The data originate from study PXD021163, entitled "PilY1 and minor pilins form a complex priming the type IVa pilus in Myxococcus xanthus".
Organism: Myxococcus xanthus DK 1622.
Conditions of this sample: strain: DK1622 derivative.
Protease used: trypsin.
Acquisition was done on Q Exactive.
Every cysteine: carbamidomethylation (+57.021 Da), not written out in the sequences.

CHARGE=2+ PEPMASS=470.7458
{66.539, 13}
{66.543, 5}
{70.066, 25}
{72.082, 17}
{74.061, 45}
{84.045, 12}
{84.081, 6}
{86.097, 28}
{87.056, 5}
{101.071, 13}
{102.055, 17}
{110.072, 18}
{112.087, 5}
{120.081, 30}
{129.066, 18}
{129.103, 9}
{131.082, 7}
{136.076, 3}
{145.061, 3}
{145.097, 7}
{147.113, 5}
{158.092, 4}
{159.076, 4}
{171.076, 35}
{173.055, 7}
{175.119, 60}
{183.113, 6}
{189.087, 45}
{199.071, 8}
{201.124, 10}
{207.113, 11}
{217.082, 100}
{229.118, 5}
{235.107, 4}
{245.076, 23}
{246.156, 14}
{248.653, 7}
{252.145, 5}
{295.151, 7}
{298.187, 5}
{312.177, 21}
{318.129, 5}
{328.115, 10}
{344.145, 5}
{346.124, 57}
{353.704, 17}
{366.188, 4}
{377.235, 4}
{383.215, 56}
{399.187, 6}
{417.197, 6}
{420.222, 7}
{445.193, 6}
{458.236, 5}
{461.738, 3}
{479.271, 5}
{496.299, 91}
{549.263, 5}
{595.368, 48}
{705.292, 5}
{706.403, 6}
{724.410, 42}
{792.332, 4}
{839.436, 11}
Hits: {"TDEVLAHR": 0.99}
Modified residues: none
Elemental formula: C39H65N13O14
Calculated mass: 939.4774 Da
Matched intensity: 75%
Backbone bonds with an ion: 7 of 7
Observed mass: 939.477 Da
Order taken from the database: none
Fragment annotation:
72.082,immonium V
74.061,a1
84.045,immonium E-H2O
86.097,immonium L/I
102.055,immonium E
110.072,immonium H
112.087,immonium R-NH3
158.092,y1-NH3
175.119,y1
189.087,a2
199.071,b2-H2O
201.124,internal EV-CO
217.082,b2
229.118,internal EV
245.076,internal DE
248.653,y4^2+
295.151,y2-NH3
298.187,y5^2+
312.177,y2
318.129,a3
328.115,b3-H2O
344.145,internal DEV
346.124,b3
353.704,y6-H2O^2+
366.188,y3-NH3
383.215,y3
417.197,a4
420.222,y7^2+
445.193,b4
461.738,precursor-H2O^2+
479.271,y4-NH3
496.299,y4
595.368,y5
706.403,y6-H2O
724.410,y6
839.436,y7